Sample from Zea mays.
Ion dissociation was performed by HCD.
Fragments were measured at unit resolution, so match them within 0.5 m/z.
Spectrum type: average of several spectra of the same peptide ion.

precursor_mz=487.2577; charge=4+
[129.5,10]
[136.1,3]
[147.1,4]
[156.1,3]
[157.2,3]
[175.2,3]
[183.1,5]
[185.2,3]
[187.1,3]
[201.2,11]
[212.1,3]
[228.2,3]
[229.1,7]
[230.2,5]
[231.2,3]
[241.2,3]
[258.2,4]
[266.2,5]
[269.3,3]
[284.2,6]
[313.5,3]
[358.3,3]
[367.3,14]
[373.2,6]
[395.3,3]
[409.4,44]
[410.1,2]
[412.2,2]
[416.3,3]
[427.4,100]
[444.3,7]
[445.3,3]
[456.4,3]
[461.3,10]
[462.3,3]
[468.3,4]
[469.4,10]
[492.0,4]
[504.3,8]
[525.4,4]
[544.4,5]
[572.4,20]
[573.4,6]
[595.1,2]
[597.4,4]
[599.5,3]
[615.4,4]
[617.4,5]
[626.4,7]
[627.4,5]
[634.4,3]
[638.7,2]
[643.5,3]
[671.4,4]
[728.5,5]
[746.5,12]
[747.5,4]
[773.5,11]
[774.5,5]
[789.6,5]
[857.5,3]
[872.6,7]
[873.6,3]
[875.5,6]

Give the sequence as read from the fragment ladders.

Charge 4+ and m/z 487.2577 put the neutral mass of the precursor at 1945.002 Da.

Reading the y ions from the C-terminus, with water plus a proton (19.018) as the start:
y1 147.1: +128.1 = K/Q
y2 284.2: +137.1 = H
y3 412.2: +128.0 = K/Q
y4 525.4: +113.2 = L/I
y5 626.4: +101.0 = T
y6 773.5: +147.1 = F
y7 872.6: +99.1 = V
Last y ion to whole peptide (MH+): 1073.4 = an open gap

We read the b series from the N-terminus, starting from a proton (1.007):
b2 258.2: +257.2 = a gap that may be A + W, or E + K/Q, or R + T (this step gives no order)
b3 373.2: +115.0 = D
b4 444.3: +71.1 = A
b5 572.4: +128.1 = K/Q
b6 671.4: +99.0 = V

Given the precursor mass, the b ion at 671.4 and the y ion at 872.6 break bonds that are 403.0 apart: an open gap

These steps get as far as (257.2 Da)DA(K/Q)V(403.0 Da)VFTL(K/Q)H(K/Q), leaving the gaps open. L is written for L/I.

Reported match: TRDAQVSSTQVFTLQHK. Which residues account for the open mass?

257.2 = TR (calculated 257.149)
403.0 = SSTQ (calculated 403.170)
The peptide's calculated mass is 1945.002 Da.

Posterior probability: 99%
Assigned peaks: 129.5 -> b(2)++ | 147.1 -> y(1)+ | 241.2 -> b(2)-NH3+ | 258.2 -> b(2)+ | 266.2 -> y(2)-H2O+ | 284.2 -> y(2)+ | 373.2 -> b(3)+ | 395.3 -> y(3)-NH3+ | 412.2 -> y(3)+ | 427.4 -> b(4)-NH3+ | 444.3 -> b(4)+ | 445.3 -> b(4)+ isotope | 525.4 -> y(4)+ | 572.4 -> b(5)+ | 573.4 -> b(5)+ isotope | 626.4 -> y(5)+ | 671.4 -> b(6)+ | 773.5 -> y(6)+ | 774.5 -> y(6)+ isotope | 872.6 -> y(7)+ | 873.6 -> y(7)+ isotope